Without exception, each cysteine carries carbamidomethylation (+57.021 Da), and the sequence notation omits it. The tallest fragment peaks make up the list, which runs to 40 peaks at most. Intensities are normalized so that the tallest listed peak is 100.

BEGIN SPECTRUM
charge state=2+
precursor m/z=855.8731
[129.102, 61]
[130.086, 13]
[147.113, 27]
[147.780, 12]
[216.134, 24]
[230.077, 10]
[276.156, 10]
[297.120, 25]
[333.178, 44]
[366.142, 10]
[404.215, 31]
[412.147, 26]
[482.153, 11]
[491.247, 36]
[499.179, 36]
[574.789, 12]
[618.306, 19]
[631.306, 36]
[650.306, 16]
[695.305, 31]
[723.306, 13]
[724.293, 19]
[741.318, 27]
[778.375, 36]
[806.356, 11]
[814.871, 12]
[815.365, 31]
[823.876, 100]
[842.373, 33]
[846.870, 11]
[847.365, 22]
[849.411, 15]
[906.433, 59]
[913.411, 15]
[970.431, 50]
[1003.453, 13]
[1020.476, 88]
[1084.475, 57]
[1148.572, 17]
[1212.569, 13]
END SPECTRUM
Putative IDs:
* (pyro)-QANDSKNGAFGM(ox)SAGEK (secure)
PTMs: cyclisation to pyroglutamate on the N-terminus and oxidation on M12 | Calculated monoisotopic mass: 1709.7315 Da | Residues whose order the peaks leave open: Q1-N3, G11-M12
Explained peaks:
129.102 y1-H2O
130.086 y1-NH3
147.113 y1
216.134 internal SK
230.077 internal ND
276.156 y2
297.120 b3
333.178 y3
404.215 y4
412.147 b4
482.153 b5-NH3
491.247 y5
499.179 b5
618.306 y13-CH4SO++
631.306 y7-CH4SO
650.306 y13++
695.305 y7
723.306 b7-H2O
724.293 b7-NH3
741.318 b7
778.375 y8-CH4SO
823.876 p-CH4SO++
842.373 y8
846.870 p-H2O++
847.365 p-NH3++
849.411 y9-CH4SO
906.433 y10-CH4SO
913.411 y9
970.431 y10
1020.476 y11-CH4SO
1084.475 y11
1148.572 y12-CH4SO
1212.569 y12

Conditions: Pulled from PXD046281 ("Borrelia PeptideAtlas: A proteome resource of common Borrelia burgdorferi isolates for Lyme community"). Organism of origin: Borreliella burgdorferi. Experimental condition: run type: fraction series; strain: B31-5A4; extract: total proteome, high pH reversed-phase fractionation; fraction: fraction 10.